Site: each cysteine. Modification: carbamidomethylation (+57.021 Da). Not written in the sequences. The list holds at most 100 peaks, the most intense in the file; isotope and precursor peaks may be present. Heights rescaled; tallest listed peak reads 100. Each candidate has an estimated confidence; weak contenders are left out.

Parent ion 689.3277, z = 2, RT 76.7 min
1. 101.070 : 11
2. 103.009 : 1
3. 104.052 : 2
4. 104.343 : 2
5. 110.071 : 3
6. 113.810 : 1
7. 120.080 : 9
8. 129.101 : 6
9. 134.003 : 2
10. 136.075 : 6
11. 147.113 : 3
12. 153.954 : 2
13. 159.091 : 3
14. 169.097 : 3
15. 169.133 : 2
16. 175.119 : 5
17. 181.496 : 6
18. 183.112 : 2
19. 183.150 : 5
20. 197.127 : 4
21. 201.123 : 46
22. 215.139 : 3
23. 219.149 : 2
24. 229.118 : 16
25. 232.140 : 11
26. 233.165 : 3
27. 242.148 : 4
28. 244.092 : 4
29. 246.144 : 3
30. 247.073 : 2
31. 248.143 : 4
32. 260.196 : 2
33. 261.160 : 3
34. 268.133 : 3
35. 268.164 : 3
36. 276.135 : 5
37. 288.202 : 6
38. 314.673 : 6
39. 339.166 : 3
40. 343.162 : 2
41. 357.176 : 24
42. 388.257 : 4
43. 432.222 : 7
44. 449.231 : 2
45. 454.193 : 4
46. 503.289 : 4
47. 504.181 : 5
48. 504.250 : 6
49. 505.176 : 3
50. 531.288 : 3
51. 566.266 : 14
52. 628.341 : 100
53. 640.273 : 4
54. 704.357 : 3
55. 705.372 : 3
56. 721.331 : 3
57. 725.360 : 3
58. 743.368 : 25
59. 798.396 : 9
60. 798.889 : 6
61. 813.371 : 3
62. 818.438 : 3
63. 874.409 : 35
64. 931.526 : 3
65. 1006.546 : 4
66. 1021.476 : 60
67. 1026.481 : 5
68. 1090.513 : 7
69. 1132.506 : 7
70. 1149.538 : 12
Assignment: DIQFMDPVAEGR
Estimated confidence: 0.99
Molecular formula: C59H92N16O20S
Theoretical neutral mass: 1376.6395 Da
Precursor error: +1.0 ppm
Matched intensity: 74%
Backbone bonds with an ion: 9 of 11
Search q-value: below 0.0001
Precursor neutral mass: 1376.641 Da
Fragment annotation:
101.070	Imm-Q
104.052	Imm-M
120.080	Imm-F
169.133	internal-PV-28
175.119	y1
197.127	internal-PV
201.123	a2
229.118	b2
232.140	y2
242.148	internal-IQ
247.073	internal-MD
268.164	internal-PVA
276.135	internal-QF
314.673	y6^2
339.166	b3-18
357.176	b3
432.222	y4
504.250	b4
531.288	y5
566.266	y10-18^2
628.341	y6
725.360	y7-18
743.368	y7
874.409	y8
1021.476	y9
1132.506	y10-17
1149.538	y10

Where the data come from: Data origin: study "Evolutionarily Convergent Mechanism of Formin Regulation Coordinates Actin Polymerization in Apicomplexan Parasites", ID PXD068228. The biological material was derived from Toxoplasma gondii ME49. Sample details: strain: ME49; extract: in-gel tryptic digest. Proteolysis: trypsin. The experiment used Orbitrap Eclipse as its mass spectrometer.